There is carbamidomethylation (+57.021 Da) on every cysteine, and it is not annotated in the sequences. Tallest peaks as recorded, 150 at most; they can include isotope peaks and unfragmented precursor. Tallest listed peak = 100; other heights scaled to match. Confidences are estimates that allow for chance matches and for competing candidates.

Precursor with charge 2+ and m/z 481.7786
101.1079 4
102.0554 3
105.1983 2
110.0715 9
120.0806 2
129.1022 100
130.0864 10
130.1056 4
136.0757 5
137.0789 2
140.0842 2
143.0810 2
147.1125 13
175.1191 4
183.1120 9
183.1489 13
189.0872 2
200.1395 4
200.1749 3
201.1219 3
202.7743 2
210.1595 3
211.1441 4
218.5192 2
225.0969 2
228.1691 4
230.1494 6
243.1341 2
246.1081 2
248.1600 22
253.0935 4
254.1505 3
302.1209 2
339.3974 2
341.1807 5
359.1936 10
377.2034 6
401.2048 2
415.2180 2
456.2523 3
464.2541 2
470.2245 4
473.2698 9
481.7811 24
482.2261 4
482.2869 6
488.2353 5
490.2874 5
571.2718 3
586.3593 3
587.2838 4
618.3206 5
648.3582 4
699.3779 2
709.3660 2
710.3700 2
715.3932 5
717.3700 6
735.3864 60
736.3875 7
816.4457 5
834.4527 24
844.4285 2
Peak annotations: 147.1125 is y1 +K; 248.1600 is y2 +T; 377.2034 is y3 +E; 490.2874 is y4 +L; 648.3582 is y6 +GT; 735.3864 is y7 +S; 834.4527 is y8 +V; 228.1691 is b2 +KV; 473.2698 is b5 +SGT; 586.3593 is b6 +L; 715.3932 is b7 +E; 816.4457 is b8 +T; 129.1022 is y1-H2O; 130.0864 is y1-NH3; 230.1494 is y2-H2O; 359.1936 is y3-H2O; 717.3700 is y7-H2O; 210.1595 is b2-H2O; 211.1441 is b2-NH3; 456.2523 is b5-NH3; 101.1079 is a1; 200.1749 is a2; 481.7811 is precursor²⁺; 243.1341 is int. LE; 246.1081 is int. SGT; 401.2048 is int. GTLE; 102.0554 is imm. E; 130.1056 is y1-H2O M+1; 482.2869 is precursor²⁺ M+1; 736.3875 is y7 M+1
Ranking:
* KVSGTLETK: high
Mods: none
Theoretical neutral mass: 961.5444 Da
Error: -1.8 ppm
Backbone bonds with an ion: 7 of 8
Taxon: Mus musculus
Order not fixed by the main ion series: G4-T5

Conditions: The biological source of the sample is Mus musculus. Conditions of this sample: genotype: wild type; material: spleen; extract: integral membrane fraction (carbonate-extracted); time: adult. The protease used was trypsin.